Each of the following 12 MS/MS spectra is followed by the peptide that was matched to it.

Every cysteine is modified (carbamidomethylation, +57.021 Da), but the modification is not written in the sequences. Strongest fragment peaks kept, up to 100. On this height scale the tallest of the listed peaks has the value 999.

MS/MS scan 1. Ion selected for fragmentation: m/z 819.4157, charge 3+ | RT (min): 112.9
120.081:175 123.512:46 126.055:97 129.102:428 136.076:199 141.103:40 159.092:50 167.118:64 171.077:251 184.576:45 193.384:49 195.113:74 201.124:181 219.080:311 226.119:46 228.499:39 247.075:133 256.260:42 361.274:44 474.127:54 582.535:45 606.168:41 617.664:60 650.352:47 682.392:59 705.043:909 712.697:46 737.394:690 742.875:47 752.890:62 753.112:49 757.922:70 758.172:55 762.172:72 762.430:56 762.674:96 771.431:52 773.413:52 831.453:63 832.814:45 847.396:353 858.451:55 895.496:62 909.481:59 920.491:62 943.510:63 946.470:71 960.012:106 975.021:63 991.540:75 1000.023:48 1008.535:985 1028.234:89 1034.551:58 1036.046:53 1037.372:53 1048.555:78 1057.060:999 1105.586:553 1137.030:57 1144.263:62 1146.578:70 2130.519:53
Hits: {"DMPPPENFRILSIVPTRDDLM": "fairly high"}
Intensity explained: 64%; Observed mass: 2455.225 Da; Residues the ladder does not order: D1-M2, N7-L11, S12-I13, P15-M21
Fragment assignments: immonium F 120.081 | PP-CO internal 167.118 | PP internal 195.113 | LS internal 201.124 | a2 219.080 | b2 247.075 | y18+++ 705.043 | y19+++ 737.394 | y7 847.396 | y15++ 895.496 | y8 946.470 | y16++ 960.012 | y17-NH3++ 1000.023 | y17++ 1008.535 | y18-NH3++ 1048.555 | y18++ 1057.060 | y19++ 1105.586 | y10 1146.578

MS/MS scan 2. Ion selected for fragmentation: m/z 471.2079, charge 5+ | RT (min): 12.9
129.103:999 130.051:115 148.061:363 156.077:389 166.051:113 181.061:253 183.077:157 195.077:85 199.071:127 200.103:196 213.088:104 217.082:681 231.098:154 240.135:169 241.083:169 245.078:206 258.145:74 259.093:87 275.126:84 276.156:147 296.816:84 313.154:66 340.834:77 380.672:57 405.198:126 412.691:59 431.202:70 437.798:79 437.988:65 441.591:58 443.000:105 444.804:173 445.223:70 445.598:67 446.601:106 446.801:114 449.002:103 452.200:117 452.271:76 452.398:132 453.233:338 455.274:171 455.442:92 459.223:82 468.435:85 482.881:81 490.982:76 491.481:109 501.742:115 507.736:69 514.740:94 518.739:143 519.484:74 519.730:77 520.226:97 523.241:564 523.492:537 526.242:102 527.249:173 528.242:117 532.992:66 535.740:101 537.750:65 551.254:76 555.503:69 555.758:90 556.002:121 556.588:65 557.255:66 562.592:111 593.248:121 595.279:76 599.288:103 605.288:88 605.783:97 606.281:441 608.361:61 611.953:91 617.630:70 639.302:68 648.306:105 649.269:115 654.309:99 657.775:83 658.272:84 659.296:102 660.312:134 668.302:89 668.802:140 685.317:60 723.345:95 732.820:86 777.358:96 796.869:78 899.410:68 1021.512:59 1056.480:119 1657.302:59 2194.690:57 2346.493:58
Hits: {"DEEEEKKEGEEDKKEDEKE": "high"}
Intensity explained: 26%; Observed mass: 2351.003 Da; Residues the ladder does not order: D1-E2, E4-K6, G9-E11
Fragment assignments: y1-H2O 130.051 | y1 148.061 | a2 217.082 | b2 245.078 | y2-H2O 258.145 | y2 276.156 | y8+++ 340.834 | y6-NH3++ 380.672 | y3 405.198 | y7++ 453.233 | y8-H2O++ 501.742 | y4 520.226 | b10-H2O++ 593.248 | y5 649.269 | b11-H2O++ 657.775 | b11-H2O++ iso1 658.272 | y11-H2O++ 659.296 | y16+++ 660.312 | y11++ 668.302 | y11++ iso1 668.802 | y12++ 732.820 | y6 777.358 | y13++ 796.869

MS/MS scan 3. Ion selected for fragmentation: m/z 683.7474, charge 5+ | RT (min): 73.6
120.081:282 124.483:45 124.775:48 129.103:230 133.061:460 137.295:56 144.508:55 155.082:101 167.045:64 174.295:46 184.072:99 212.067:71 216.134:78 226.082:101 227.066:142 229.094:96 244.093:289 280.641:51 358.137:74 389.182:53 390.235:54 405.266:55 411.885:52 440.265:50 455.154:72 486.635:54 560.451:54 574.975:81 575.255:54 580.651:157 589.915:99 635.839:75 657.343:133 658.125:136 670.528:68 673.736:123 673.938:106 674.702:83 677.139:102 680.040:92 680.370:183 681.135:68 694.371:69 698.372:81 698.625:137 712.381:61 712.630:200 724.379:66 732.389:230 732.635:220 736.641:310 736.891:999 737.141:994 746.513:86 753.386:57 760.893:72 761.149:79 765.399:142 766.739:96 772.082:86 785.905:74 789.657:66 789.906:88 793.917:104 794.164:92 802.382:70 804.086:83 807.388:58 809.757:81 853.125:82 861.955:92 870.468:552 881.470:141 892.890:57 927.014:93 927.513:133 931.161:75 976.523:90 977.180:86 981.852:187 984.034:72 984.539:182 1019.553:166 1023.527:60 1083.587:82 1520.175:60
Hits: {"DQNNPGFSKNFQANIPPRFLKAQQNRQQE": "fairly high"}
Intensity explained: 28%; Observed mass: 3413.701 Da; Residues the ladder does not order: D1-Q2, P5-F7, S8-K9, N10-F11, P16-Q23, Q24-N25, R26-E29
Fragment assignments: immonium F 120.081 | b2-H2O 226.082 | b2-NH3 227.066 | b2 244.093 | y4++ 280.641 | b3 358.137 | PGFS internal 389.182 | b4-NH3 455.154 | y14+++ 580.651 | y17+++ 680.040 | y17+++ iso1 680.370 | y6 802.382 | y20+++ 809.757 | y14-NH3++ 861.955 | y14++ 870.468 | y22+++ 881.470 | y15++ 927.014 | y15++ iso1 927.513 | y25+++ 981.852 | y16++ 984.034 | y17++ 1019.553 | y18++ 1083.587

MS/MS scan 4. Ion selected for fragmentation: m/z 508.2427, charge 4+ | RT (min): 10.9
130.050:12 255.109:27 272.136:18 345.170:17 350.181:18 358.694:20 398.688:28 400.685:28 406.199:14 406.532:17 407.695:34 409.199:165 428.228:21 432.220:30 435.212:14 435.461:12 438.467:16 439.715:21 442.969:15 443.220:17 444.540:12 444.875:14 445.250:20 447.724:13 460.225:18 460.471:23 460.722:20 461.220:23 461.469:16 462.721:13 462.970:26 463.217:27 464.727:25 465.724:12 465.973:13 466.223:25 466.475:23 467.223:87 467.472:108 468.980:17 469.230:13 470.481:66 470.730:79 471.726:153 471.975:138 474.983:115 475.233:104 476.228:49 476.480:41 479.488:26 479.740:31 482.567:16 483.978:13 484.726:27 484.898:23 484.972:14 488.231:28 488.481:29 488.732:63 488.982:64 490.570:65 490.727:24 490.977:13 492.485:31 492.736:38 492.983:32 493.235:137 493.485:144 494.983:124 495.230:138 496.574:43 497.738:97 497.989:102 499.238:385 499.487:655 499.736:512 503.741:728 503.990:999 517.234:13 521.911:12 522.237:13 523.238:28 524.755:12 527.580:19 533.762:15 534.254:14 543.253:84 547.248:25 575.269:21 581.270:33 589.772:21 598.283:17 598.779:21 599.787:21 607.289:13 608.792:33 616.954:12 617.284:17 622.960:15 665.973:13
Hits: {"DRVGDRDRNENRDREQ": "high"}
Intensity explained: 36%; Observed mass: 2028.942 Da; Residues the ladder does not order: V3-G4, R8-E10, N11-R12, R14-Q16
Fragment assignments: y1-NH3 130.050 | b2-NH3 255.109 | b2 272.136 | b6++ 350.181 | b7-H2O++ 398.688 | y6-NH3++ 400.685 | y9+++ 406.199 | y9+++ iso1 406.532 | b7++ 407.695 | y6++ 409.199 | b4 428.228 | y3 432.220 | y10+++ 444.540 | y10+++ iso1 444.875 | y15++++ 479.488 | y15++++ iso1 479.740 | y11+++ 496.574 | precursor-H2O++++ 503.741 | precursor-NH3++++ 503.990 | b9-H2O++ 533.762 | b9-NH3++ 534.254 | b5 543.253 | y4 547.248 | b10-H2O++ 598.283 | b10-NH3++ 598.779 | y9-H2O++ 599.787 | b10++ 607.289 | y9++ 608.792

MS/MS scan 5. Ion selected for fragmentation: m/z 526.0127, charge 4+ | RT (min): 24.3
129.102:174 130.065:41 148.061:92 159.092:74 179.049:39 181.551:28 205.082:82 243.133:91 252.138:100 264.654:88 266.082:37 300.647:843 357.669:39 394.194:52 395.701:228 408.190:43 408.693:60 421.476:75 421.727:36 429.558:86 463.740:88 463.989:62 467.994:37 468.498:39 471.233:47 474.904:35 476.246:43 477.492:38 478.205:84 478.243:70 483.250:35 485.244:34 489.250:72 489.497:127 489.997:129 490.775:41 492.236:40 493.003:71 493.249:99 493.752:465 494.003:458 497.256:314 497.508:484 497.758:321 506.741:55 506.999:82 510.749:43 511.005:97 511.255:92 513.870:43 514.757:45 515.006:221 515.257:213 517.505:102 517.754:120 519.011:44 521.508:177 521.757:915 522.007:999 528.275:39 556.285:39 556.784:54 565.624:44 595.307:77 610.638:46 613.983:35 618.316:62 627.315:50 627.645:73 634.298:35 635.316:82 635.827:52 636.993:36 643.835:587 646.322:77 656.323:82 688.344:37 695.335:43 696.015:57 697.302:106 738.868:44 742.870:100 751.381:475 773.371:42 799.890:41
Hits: {"DRRGDNTPAKAERRSWGE": "high"}
Intensity explained: 59%; Observed mass: 2100.022 Da; Residues the ladder does not order: R3-G4, A11-E12, R14-W16
Fragment assignments: y1 148.061 | immonium W 159.092 | y2 205.082 | b4++ 243.133 | b5++ 300.647 | b6++ 357.669 | y6++ 395.701 | b7++ 408.190 | y11+++ 429.558 | b9++ 492.236 | y17++++ 497.256 | y17++++ iso1 497.508 | y17++++ iso2 497.758 | precursor-H2O++++ 521.508 | precursor-NH3++++ 521.757 | precursor-NH3++++ iso1 522.007 | b10++ 556.285 | b10++ iso1 556.784 | y10++ 595.307 | y16+++ 610.638 | y5 634.298 | y11-NH3++ 635.316 | y11++ 643.835 | b12++ 656.323 | b6-NH3 697.302 | y13-NH3++ 742.870 | y13++ 751.381 | y6-NH3 773.371 | y14-H2O++ 799.890

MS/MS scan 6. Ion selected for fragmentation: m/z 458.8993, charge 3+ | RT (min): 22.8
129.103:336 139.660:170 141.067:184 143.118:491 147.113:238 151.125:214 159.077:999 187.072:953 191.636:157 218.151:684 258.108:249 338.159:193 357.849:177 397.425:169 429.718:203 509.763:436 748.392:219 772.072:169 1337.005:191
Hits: {"DAAVAAQEKASDAK": "fairly high"}
Intensity explained: 67%; Observed mass: 1373.676 Da; Residues the ladder does not order: D1-A2, A5-Q7, E8-D12
Fragment assignments: y1-H2O 129.103 | y1 147.113 | a2 159.077 | b2 187.072 | y2 218.151 | b3 258.108 | y8-H2O++ 429.718 | y10++ 509.763 | y7 748.392

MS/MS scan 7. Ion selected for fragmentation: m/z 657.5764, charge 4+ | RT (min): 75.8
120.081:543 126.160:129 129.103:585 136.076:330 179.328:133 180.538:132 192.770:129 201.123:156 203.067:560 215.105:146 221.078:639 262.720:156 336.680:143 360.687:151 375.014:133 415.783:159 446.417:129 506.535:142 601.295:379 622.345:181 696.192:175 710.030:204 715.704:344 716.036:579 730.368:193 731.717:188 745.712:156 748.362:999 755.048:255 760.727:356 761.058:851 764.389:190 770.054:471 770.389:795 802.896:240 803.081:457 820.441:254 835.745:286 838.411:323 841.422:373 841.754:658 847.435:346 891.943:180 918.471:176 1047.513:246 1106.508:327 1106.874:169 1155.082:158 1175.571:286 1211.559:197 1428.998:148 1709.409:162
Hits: {"DLRSEFVAEQLKNHTRYGYVDS": "high"}
Intensity explained: 55%; Observed mass: 2626.276 Da; Residues the ladder does not order: D1-E5, L11-K12, N13-G18
Fragment assignments: immonium F 120.081 | immonium Y 136.076 | a2 201.123 | y2-H2O 203.067 | VD internal 215.105 | y2 221.078 | b5 601.295 | b18+++ 715.704 | b18+++ iso1 716.036 | b6 748.362 | b19+++ 770.054 | b19+++ iso1 770.389 | b20+++ 803.081 | b21+++ 841.422 | b21+++ iso1 841.754 | b7 847.435 | b8 918.471 | b9 1047.513 | b10 1175.571 | y10 1211.559

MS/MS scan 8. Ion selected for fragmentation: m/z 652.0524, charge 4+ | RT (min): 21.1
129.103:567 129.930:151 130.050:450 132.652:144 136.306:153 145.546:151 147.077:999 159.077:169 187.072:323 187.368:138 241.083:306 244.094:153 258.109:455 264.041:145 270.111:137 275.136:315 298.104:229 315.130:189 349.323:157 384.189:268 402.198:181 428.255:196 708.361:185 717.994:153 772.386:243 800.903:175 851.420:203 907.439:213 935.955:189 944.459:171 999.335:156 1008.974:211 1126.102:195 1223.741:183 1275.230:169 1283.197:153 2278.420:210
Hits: {"DSKAKPVKESETNEGTEGEAQDQQ": "fairly high"}
Intensity explained: 54%; Observed mass: 2604.180 Da; Residues the ladder does not order: D1-A4, K5-E14, E17-G18, A20-D22
Fragment assignments: y1-NH3 130.050 | y1 147.077 | GT internal 159.077 | EG internal 187.072 | NE internal 244.094 | y2-NH3 258.109 | y2 275.136 | AQD internal 315.130 | b4-H2O 384.189 | b4 402.198 | b14++ 772.386 | b15++ 800.903 | b16++ 851.420 | b17-NH3++ 907.439 | b18++ 944.459 | b19++ 1008.974

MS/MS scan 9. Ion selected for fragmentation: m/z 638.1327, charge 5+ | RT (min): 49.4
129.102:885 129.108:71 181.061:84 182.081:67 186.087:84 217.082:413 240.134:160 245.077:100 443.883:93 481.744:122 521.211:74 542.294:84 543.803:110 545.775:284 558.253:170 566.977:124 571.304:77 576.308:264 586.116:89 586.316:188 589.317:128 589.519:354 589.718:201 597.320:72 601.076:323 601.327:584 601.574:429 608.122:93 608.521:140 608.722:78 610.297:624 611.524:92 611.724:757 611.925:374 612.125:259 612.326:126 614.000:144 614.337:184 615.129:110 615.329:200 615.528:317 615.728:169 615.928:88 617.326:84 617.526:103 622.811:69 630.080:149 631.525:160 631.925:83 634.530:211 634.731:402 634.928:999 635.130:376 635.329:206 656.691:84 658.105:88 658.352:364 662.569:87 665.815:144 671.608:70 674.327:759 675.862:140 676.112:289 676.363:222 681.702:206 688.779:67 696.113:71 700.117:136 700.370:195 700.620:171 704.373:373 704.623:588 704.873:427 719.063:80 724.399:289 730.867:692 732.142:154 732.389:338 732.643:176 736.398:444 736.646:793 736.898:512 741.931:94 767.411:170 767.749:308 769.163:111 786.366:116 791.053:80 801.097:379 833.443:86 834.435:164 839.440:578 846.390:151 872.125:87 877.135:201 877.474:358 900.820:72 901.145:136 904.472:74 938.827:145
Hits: {"DEKNALDTEKKRNAILQEQVSVRCERG": "high"}
Intensity explained: 46%; Observed mass: 3185.627 Da; Residues the ladder does not order: K11-I15, V20-R23, C24-G27
Fragment assignments: a2 217.082 | b2 245.077 | y8++ 481.744 | y4 521.211 | y9++ 545.775 | b5 558.253 | b15+++ 576.308 | y25^5 589.317 | y25^5 iso1 589.519 | y25^5 iso2 589.718 | y10++ 610.297 | b16+++ 614.000 | b16+++ iso1 614.337 | y26^5 615.129 | y26^5 iso1 615.329 | y26^5 iso2 615.528 | y26^5 iso3 615.728 | precursor-H2O^5 634.530 | precursor-NH3^5 634.731 | precursor-NH3^5 iso1 634.928 | precursor-NH3^5 iso2 635.130 | precursor-NH3^5 iso3 635.329 | b17+++ 656.691 | y11-NH3++ 665.815 | y11++ 674.327 | y17+++ 681.702 | y18+++ 724.399 | y12++ 730.867 | y19+++ 767.411 | y19+++ iso1 767.749 | b7 786.366 | y20+++ 801.097 | y21+++ 839.440 | y7-NH3 846.390 | y22+++ 877.135 | y22+++ iso1 877.474 | y23+++ 900.820 | y24+++ 938.827

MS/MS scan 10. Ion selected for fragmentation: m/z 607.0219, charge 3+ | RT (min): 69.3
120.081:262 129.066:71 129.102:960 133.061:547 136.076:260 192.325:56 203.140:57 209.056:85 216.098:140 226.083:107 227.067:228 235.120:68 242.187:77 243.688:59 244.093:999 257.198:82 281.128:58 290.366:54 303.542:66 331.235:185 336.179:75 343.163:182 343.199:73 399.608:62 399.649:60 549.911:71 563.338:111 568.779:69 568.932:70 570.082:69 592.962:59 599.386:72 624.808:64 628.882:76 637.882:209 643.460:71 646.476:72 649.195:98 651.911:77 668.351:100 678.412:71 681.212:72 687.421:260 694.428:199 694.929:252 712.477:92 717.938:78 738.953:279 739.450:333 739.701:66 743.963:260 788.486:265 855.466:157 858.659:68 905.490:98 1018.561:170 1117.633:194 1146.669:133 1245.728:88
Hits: {"DQVATRLAYGTALKKIA": "fairly high"}
Intensity explained: 42%; Observed mass: 1818.044 Da; Residues the ladder does not order: D1-Q2, A4-R6, L7-A8, Y9-T11, A12-K14, I16-A17
Fragment assignments: immonium Y 136.076 | y2 203.140 | a2 216.098 | b2-H2O 226.083 | b2-NH3 227.067 | b2 244.093 | y3 331.235 | b6++ 336.179 | b3 343.163 | GTAL internal 343.199 | y6 643.460 | y13-H2O++ 694.428 | y13-NH3++ 694.929 | y14++ 738.953 | y14++ iso1 739.450 | y15++ 788.486 | b8 855.466

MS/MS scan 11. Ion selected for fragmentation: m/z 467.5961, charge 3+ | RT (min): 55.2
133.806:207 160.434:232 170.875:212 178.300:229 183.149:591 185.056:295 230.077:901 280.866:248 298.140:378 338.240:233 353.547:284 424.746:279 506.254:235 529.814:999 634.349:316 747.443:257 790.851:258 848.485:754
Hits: {"DNIPITIKTERT": "high"}
Intensity explained: 58%; Observed mass: 1399.766 Da; Residues the ladder does not order: D1-N2, P4-I5, T9-T12
Fragment assignments: b2 230.077 | y9+++ 353.547 | y7++ 424.746 | y4 506.254 | y9++ 529.814 | y5 634.349 | y6 747.443 | y7 848.485

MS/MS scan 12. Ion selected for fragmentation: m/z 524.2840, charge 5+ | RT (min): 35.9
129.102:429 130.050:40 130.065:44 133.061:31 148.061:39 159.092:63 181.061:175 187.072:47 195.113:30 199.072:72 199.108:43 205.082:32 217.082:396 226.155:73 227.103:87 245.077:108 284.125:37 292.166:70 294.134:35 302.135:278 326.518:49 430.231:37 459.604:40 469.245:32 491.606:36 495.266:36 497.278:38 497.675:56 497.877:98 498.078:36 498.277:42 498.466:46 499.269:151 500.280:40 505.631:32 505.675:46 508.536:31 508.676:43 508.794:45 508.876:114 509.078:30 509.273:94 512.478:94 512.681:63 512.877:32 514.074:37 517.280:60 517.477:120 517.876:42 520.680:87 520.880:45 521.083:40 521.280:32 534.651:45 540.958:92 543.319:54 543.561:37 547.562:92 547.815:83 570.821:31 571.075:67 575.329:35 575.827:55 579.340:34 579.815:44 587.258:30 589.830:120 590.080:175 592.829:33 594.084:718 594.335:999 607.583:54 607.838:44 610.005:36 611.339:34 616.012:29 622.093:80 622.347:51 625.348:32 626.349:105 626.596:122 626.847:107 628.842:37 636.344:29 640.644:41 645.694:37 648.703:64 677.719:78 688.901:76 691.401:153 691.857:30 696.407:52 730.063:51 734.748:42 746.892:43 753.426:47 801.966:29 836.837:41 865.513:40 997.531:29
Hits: {"DEWRPAERPVQKKPKDNLKPEG": "fairly high"}
Intensity explained: 24%; Observed mass: 2616.384 Da; Residues the ladder does not order: D1-E2, W3-R4, P5-V10, Q11-K12, P14-K15, D16-N17, E21-G22
Fragment assignments: immonium W 159.092 | y2-H2O 187.072 | y2 205.082 | a2 217.082 | b2 245.077 | y3-H2O 284.125 | b4++ 294.134 | y3 302.135 | y4 430.231 | y9++ 499.269 | precursor-H2O^5 520.680 | precursor-NH3^5 520.880 | precursor-NH3^5 iso1 521.083 | precursor-NH3^5 iso2 521.280 | b13+++ 540.958 | y5 543.319 | b4 587.258 | b15+++ 616.012 | y18+++ 677.719 | y12++ 691.401 | PKDNLK internal 696.407 | b18+++ 730.063 | b12++ 746.892 | y9 997.531

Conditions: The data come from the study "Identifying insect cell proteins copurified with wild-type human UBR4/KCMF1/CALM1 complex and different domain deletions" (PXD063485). The biological source of the sample is Trichoplusia ni. Sample conditions: strain: High Five cells; material: purified recombinant human UBR4/KCMF1/CALM1 complex with copurified insect proteins; extract: HisTrap affinity and size-exclusion purification. Protease: Asp-N. Instrument used: Orbitrap Exploris 480. Fragmentation used: HCD.